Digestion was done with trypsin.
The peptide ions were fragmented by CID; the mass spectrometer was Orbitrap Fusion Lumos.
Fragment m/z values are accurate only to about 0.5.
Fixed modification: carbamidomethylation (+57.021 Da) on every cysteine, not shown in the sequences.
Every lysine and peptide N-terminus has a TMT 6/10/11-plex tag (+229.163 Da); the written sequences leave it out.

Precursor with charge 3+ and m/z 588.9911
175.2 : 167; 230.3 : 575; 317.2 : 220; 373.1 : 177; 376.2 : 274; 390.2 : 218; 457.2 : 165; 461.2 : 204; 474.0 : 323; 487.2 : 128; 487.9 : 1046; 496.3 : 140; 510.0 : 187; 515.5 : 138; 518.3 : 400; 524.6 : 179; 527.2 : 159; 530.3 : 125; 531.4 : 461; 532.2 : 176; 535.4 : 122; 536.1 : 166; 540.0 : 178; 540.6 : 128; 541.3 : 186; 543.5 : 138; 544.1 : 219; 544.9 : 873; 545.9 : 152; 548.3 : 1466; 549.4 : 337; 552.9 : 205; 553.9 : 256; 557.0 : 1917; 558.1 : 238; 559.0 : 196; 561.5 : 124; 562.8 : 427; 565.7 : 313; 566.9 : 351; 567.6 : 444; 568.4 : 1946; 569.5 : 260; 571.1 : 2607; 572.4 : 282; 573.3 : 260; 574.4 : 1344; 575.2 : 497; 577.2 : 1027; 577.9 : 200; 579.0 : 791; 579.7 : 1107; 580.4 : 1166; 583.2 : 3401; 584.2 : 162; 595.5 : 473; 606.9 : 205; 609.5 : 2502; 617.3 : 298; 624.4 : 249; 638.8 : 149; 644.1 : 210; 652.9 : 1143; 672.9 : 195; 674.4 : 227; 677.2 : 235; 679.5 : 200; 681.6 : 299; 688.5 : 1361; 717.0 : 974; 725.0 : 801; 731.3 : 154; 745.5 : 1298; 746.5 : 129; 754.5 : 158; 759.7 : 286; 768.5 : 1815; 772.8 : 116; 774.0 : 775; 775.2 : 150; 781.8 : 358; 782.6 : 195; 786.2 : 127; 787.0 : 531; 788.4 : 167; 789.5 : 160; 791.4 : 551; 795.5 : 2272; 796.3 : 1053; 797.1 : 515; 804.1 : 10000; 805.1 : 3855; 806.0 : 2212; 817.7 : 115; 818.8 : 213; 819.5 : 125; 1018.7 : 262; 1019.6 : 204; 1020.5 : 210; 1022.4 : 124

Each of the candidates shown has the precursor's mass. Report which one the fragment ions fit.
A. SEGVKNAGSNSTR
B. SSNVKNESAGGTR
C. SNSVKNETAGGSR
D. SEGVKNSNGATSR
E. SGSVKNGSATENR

SSNVKNESAGGTR, candidate B. For the b and y ions, the match counts are 7 for A, 21 for B, 15 for C, 6 for D and 9 for E.

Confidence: confident
Assigned peaks: 583.2 [parent-18(3+)], 609.5 [b7(2+)], 548.3 [y6], 688.5 [b9(2+)], 745.5 [b11(2+)], 652.9 [b8(2+)], 487.9 [b5(2+)], 717.0 [b10(2+)], 544.9 [b6(2+)], 725.0 [y12(2+)], 791.4 [y8], 518.3 [b3], 549.4 [y6 13C], 681.6 [y11(2+)], 617.3 [b4], 376.2 [a2], 624.4 [y10(2+)], 677.2 [y7], 317.2 [b1], 390.2 [y4], 461.2 [y5]